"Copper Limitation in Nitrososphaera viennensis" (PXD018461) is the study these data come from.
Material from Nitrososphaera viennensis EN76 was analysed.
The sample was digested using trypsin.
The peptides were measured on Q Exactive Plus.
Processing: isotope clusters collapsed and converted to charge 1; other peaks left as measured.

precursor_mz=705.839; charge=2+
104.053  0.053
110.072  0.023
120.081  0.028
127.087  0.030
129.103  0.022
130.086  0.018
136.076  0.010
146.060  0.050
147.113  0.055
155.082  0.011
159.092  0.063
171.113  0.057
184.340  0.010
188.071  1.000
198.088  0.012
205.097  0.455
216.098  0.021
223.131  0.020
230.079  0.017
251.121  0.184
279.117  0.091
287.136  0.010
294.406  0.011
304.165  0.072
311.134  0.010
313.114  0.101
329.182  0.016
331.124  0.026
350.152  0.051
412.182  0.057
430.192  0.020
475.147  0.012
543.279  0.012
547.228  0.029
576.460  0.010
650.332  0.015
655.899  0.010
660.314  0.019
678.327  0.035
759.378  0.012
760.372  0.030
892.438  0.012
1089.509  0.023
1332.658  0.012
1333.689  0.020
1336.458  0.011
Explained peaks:
205.097,y1+
251.121,a2+
313.114,int DNT-H2O
279.117,b2+
304.165,y2+
159.092,imm. W
104.053,imm. M
350.152,b3+
678.327,b6+
760.372,b7-NH3+
547.228,b5-H2O+
120.081,imm. F
331.124,int DNT
1089.509,b10-H2O+
216.098,int NT
430.192,int VDNT
660.314,b6-H2O+
230.079,int DN
329.182,int NTL
650.332,a6+
759.378,b7-H2O+
198.088,int NT-H2O
287.136,int ANT
Best candidate: MFANTLVDNTVW
Probability correct: 0.99
Could also be: none in contention
Modifications: none; Formula: C64H95N15O19S; Share of listed intensity explained: 48%; Cleavages seen: 5 of 11; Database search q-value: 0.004; Specificity: one end was not made by the enzyme